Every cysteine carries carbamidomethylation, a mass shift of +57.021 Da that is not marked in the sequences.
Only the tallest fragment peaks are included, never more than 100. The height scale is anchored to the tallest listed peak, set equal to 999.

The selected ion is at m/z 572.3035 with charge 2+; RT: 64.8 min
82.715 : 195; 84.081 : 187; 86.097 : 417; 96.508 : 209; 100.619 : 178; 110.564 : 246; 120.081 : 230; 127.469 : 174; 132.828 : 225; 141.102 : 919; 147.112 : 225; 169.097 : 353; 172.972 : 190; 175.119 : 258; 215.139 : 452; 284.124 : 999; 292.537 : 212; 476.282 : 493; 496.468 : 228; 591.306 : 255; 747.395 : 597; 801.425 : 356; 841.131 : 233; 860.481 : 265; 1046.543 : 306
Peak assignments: 175.119 [y1] | 476.282 [y4] | 591.306 [y5] | 747.395 [y7] | 860.481 [y8] | 1046.543 [y10] | 169.097 [b2] | 284.124 [b3] | 141.102 [a2] | 215.139 [internal-LT] | 86.097 [imm L/I]
Matches: {"PADLGVDLTSR": "99%"}
PTMs: none | Calculated monoisotopic mass: 1142.5932 Da | Precursor error: -0.6 ppm | Matched intensity: 63% | Source protein: Electron transfer flavoprotein subunit beta (ETFB, A0A671Y1S7) | Position in protein: 210-220 | Protein's organism: Sparus aurata

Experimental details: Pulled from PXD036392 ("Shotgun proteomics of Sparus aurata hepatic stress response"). The sample analysed here came from Sparus aurata. Recorded for this sample: material: liver; trial: overcrowding; time: 54 days. Protein cleavage by trypsin. For these measurements the instrument was Q Exactive.